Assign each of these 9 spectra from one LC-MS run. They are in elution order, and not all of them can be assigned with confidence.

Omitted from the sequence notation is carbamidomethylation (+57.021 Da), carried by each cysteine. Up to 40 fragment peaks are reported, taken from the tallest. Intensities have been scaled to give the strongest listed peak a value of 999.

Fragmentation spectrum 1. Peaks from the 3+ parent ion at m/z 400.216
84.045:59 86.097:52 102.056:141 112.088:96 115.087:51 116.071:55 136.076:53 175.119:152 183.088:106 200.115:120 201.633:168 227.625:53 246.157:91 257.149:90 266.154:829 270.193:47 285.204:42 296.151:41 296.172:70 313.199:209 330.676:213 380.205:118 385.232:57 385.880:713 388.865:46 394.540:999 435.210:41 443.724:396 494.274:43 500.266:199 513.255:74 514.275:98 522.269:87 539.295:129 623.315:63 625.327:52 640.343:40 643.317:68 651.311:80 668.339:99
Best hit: [+43.0058]-RLPEEERAR - 0.90
Mods: carbamylation on the N-terminus
Elemental formula: C48H83N19O17
Calculated mass: 1197.6214 Da
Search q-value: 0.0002
Order not shown by the fragments: P3-E4
Peak annotations:
| m/z | ion |
|---|---|
| 84.045 | immonium E-H2O |
| 86.097 | immonium L/I |
| 102.056 | immonium E |
| 112.088 | immonium R-NH3 |
| 175.119 | y1 |
| 200.115 | b1 |
| 201.633 | y3^2 |
| 246.157 | y2 |
| 257.149 | y4-H2O^2 |
| 266.154 | y4^2 |
| 285.204 | a2 |
| 296.151 | y7^3 |
| 296.172 | b2-NH3 |
| 313.199 | b2 |
| 330.676 | y5^2 |
| 385.232 | y3-NH3 |
| 394.540 | p-NH3^3 |
| 435.210 | y7-NH3^2 |
| 443.724 | y7^2 |
| 500.266 | y8^2 |
| 514.275 | y4-NH3 |
| 522.269 | b4-NH3 |
| 539.295 | b4 |
| 640.343 | a5 |
| 643.317 | y5-NH3 |
| 651.311 | b5-NH3 |
| 668.339 | b5 |

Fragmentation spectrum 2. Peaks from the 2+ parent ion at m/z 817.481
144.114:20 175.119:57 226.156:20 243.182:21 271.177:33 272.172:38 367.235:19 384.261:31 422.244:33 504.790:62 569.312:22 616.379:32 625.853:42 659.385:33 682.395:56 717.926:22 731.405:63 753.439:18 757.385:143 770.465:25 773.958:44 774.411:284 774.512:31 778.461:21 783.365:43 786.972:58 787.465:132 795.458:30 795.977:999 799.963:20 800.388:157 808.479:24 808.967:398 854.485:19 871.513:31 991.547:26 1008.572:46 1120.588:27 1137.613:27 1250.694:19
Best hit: K[+43.0058]VIIEHTGATLRPR - 0.45; or [+43.0058]-KVIIEHTGATLRPR - 0.40
Localization is not certain.
Peak annotations under the best match:
| m/z | ion |
|---|---|
| 144.114 | a1 |
| 175.119 | y1 |
| 243.182 | a2 |
| 271.177 | b2 |
| 272.172 | y2 |
| 367.235 | b3-NH3 |
| 384.261 | b3 |
| 504.790 | y9^2 |
| 569.312 | y10^2 |
| 625.853 | y11^2 |
| 682.395 | y12^2 |
| 753.439 | y7-NH3 |
| 770.465 | y7 |
| 808.479 | p-H2O^2 |
| 808.967 | p-NH3^2 |
| 854.485 | y8-NH3 |
| 871.513 | y8 |
| 991.547 | y9-NH3 |
| 1008.572 | y9 |
| 1120.588 | y10-NH3 |
| 1137.613 | y10 |
| 1250.694 | y11 |

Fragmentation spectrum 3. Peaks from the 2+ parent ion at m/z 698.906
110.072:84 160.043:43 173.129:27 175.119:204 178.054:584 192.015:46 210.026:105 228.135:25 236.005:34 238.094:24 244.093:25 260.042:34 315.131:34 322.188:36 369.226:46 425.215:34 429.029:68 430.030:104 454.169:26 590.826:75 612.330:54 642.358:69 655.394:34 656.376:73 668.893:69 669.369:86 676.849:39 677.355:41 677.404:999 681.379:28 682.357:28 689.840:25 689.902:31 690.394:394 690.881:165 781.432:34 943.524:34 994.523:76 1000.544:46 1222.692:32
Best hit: GAVSIK[+43.0058]RPLGAER - 0.20; or [+43.0058]-GAVSIKRPLGAER - 0.05
Localization is not certain.
Peak annotations under the best match:
| m/z | ion |
|---|---|
| 175.119 | y1 |
| 228.135 | b3 |
| 369.226 | b7-H2O^2 |
| 642.358 | y6 |
| 689.902 | p-H2O^2 |
| 690.394 | p-NH3^2 |
| 781.432 | y7-NH3 |
| 1222.692 | b12 |

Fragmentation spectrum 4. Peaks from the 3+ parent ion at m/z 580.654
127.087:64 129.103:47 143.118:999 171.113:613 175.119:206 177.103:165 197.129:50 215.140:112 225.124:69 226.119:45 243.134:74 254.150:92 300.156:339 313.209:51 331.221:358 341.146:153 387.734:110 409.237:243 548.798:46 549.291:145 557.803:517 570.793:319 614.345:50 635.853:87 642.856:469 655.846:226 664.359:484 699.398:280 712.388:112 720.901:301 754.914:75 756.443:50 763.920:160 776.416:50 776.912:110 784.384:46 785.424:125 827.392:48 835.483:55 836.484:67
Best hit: no peptide assigned

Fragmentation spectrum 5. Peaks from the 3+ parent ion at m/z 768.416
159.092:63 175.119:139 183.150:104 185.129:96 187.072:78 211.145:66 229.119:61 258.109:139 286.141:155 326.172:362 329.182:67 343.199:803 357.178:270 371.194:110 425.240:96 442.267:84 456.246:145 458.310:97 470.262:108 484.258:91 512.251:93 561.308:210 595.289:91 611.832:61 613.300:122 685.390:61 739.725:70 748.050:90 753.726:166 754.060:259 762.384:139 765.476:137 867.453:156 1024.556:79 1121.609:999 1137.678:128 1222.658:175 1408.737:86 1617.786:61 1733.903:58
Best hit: IAGEVVPLDWTPGSDAHVGILR with an M+1 precursor - 0.99
Mods: none
Elemental formula: C104H164N28O31
Calculated mass: 2301.2117 Da
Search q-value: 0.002
Order not shown by the fragments: I1-A2, G3-E4, P7-L8, G13-D15, A16-V18, G19-L21
Peak annotations:
| m/z | ion |
|---|---|
| 159.092 | immonium W |
| 175.119 | y1 |
| 183.150 | internal-PL-CO |
| 185.129 | b2 |
| 187.072 | internal-GE |
| 211.145 | internal-PL |
| 229.119 | internal-EV |
| 258.109 | internal-AGE |
| 286.141 | internal-GEV |
| 326.172 | internal-PLD |
| 343.199 | a4 |
| 357.178 | internal-AGEV |
| 371.194 | b4 |
| 425.240 | internal-EVVP |
| 442.267 | a5 |
| 458.310 | y4 |
| 470.262 | b5 |
| 512.251 | internal-PLDW |
| 561.308 | y11^2 |
| 611.832 | y12^2 |
| 613.300 | internal-PLDWT |
| 762.384 | y14^2 |
| 765.476 | y7 |
| 867.453 | y16^2 |
| 1024.556 | y10 |
| 1121.609 | y11 |
| 1222.658 | y12 |
| 1408.737 | y13 |
| 1733.903 | y16 |

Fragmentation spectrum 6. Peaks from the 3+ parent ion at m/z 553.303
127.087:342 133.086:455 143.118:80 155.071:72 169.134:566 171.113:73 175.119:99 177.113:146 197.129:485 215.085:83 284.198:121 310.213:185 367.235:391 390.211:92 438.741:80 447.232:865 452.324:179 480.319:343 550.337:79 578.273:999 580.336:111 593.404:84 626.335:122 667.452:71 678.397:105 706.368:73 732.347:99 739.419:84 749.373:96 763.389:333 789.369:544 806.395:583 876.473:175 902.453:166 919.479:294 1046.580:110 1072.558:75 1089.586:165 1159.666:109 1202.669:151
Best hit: no confident match

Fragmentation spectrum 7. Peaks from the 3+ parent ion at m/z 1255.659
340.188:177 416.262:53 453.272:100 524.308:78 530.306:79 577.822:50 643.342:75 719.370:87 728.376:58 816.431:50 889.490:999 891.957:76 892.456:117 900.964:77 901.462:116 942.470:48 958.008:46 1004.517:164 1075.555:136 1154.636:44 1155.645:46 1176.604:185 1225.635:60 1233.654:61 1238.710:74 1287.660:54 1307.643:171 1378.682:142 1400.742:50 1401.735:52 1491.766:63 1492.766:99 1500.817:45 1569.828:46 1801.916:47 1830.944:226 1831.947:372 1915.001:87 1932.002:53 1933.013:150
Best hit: TLMPGLIDAHTHIVMSTIPLELAMTADPNYVQLR with an M+3 precursor - 0.90
Mods: none
Elemental formula: C167H273N43O49S3
Calculated mass: 3760.9354 Da
Order not shown by the fragments: T1-H12, V14-I18, P19-E21, P28-V31, Q32-R34
Peak annotations:
| m/z | ion |
|---|---|
| 340.188 | internal-PLE |
| 416.262 | y3 |
| 453.272 | internal-IPLE |
| 524.308 | internal-PLELA |
| 889.490 | y7 |
| 900.964 | b17-H2O^2 |
| 901.462 | b17-H2O^2+i |
| 1004.517 | y8 |
| 1075.555 | y9 |
| 1176.604 | y10 |
| 1287.660 | b12 |
| 1307.643 | y11 |
| 1378.682 | y12 |
| 1400.742 | b13 |
| 1401.735 | b13+i |
| 1491.766 | y13 |
| 1492.766 | y13+i |
| 1830.944 | y16 |
| 1831.947 | y16+i |
| 1932.002 | b18 |
| 1933.013 | b18+i |

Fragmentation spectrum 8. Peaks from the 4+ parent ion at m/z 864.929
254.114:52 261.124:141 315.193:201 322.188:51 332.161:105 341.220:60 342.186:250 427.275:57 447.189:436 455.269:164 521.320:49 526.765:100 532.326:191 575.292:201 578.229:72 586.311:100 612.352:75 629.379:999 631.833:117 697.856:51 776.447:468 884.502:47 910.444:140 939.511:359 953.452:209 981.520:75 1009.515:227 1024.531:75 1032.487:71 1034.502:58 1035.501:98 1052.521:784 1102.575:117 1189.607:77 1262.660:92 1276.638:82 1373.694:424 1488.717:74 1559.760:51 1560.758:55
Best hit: [+43.0058]-KVHIMEDGVPIMLMPYADPSSYYFPPIFR - 0.60; or K[+43.0058]VHIMEDGVPIMLMPYADPSSYYFPPIFR - 0.30
Localization is not certain.
Peak annotations under the best match:
| m/z | ion |
|---|---|
| 261.124 | internal-PY |
| 315.193 | y5^2 |
| 322.188 | y2 |
| 332.161 | internal-PYA |
| 342.186 | internal-PIM |
| 447.189 | internal-PYAD |
| 455.269 | internal-PIML |
| 521.320 | b4 |
| 526.765 | b9^2 |
| 532.326 | y4 |
| 575.292 | b10^2 |
| 586.311 | internal-PIMLM |
| 612.352 | y5-NH3 |
| 629.379 | y5 |
| 631.833 | b11^2 |
| 776.447 | y6 |
| 910.444 | y15^2 |
| 939.511 | y7 |
| 953.452 | b8 |
| 1024.531 | a9 |
| 1035.501 | b9-NH3 |
| 1052.521 | b9 |
| 1102.575 | y8 |
| 1189.607 | y9 |
| 1262.660 | b11 |
| 1276.638 | y10 |
| 1373.694 | y11 |
| 1488.717 | y12 |
| 1559.760 | y13 |
| 1560.758 | y13+i |

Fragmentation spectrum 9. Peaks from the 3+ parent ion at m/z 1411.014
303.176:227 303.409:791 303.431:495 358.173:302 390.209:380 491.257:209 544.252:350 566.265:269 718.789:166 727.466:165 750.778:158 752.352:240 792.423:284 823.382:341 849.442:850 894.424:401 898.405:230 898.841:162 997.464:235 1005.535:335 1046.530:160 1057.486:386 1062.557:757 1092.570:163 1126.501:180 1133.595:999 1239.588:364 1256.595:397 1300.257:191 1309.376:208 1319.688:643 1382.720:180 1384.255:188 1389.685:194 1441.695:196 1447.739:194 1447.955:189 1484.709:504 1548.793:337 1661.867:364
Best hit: [+43.0058]-GNLTHWAAYSITGYQMDFDNQIITQSVAGGVGSTLTSAGR - 0.35
Peak annotations:
| m/z | ion |
|---|---|
| 303.176 | y3 |
| 390.209 | y4 |
| 491.257 | y5 |
| 566.265 | b5 |
| 752.352 | b6 |
| 792.423 | y8 |
| 823.382 | b7 |
| 849.442 | y9 |
| 894.424 | b8 |
| 1005.535 | y11 |
| 1057.486 | b9 |
| 1062.557 | y12 |
| 1126.501 | b10-H2O |
| 1133.595 | y13 |
| 1239.588 | b11-H2O |
| 1319.688 | y15 |
| 1447.739 | y16 |
| 1548.793 | y17 |
| 1661.867 | y18 |

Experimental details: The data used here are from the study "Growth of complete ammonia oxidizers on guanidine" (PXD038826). The biological source of the sample is Candidatus Nitrospira inopinata. Digestion protease: trypsin. Recorded with HCD fragmentation (instrument: Q Exactive HF).